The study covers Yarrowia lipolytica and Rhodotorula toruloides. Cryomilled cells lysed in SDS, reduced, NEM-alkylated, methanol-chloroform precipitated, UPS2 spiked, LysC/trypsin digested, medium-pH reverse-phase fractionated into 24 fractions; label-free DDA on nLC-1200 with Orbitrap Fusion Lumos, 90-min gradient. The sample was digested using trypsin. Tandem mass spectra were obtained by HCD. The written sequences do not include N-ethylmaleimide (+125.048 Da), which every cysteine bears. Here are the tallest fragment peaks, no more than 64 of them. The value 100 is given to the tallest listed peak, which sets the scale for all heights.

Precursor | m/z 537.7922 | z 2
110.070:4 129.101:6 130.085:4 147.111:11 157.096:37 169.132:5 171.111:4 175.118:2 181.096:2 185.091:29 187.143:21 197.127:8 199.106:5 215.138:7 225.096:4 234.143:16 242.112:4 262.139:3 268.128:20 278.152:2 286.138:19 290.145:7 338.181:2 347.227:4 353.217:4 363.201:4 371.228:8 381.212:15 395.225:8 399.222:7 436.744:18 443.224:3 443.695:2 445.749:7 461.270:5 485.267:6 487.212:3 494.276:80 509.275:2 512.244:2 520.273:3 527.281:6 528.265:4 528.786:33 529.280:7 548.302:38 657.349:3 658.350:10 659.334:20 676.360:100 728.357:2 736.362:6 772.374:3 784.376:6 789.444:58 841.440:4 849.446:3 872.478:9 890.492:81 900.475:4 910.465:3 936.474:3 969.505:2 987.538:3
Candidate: SPTIQSNLSK [very strong]
Mods: none
Elemental formula: C45H79N13O17
Mass error: -1.7 ppm
Share of listed intensity explained: 90%
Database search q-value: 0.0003
Observed mass: 1073.570 Da
Order taken from the database: none
Peak labels: 129.101 is y1-H2O; 130.085 is y1-NH3; 147.111 is y1; 157.096 is a2; 171.111 is internal PT-CO; 181.096 is internal PT-H2O; 185.091 is b2; 187.143 is internal TI-CO; 197.127 is internal TI-H2O; 199.106 is internal PT; 215.138 is internal TI; 234.143 is y2; 268.128 is b3-H2O; 286.138 is b3; 347.227 is y3; 371.228 is a4; 381.212 is b4-H2O; 395.225 is y7²⁺; 399.222 is b4; 436.744 is y8-H2O²⁺; 443.224 is internal IQSN; 445.749 is y8²⁺; 461.270 is y4; 485.267 is y9-H2O²⁺; 494.276 is y9²⁺; 509.275 is b5-H2O; 527.281 is b5; 528.786 is precursor-H2O²⁺; 529.280 is precursor-NH3²⁺; 548.302 is y5; 658.350 is y6-H2O; 659.334 is y6-NH3; 676.360 is y6; 728.357 is b7; 789.444 is y7; 841.440 is b8; 872.478 is y8-H2O; 890.492 is y8; 910.465 is b9-H2O; 987.538 is y9